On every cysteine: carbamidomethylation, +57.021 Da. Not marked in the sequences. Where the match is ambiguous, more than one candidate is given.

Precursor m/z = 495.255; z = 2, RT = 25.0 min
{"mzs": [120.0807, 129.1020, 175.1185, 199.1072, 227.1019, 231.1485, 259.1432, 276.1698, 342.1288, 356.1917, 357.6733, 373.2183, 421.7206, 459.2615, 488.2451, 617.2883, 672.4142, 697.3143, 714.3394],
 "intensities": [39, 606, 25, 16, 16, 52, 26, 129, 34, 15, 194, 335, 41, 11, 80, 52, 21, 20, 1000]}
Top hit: FKPEDPTR (prob. 0.99)
Chemical formula: C44H68N12O14; Calculated monoisotopic mass: 988.4978 Da; Explained intensity: 75%; Bond coverage: 7 of 7; Protein: Dynamin-3 (DNM3, Q9UQ16); Location: 317-324; Species: Homo sapiens; Precursor neutral mass: 988.495 Da; Order not fixed by the main ion series: none
Annotation:
175.12,y1
488.25,y4
421.72,y7++
276.17,b2
373.22,b3
617.29,b5
714.34,b6
357.67,b6++
259.14,b2-NH3
356.19,b3-NH3
697.31,b6-NH3
199.11,int. PT
227.10,int. PE
342.13,int. PED
120.08,F immonium

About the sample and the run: The sample was prepared from Homo sapiens. Fragmentation was carried out by HCD.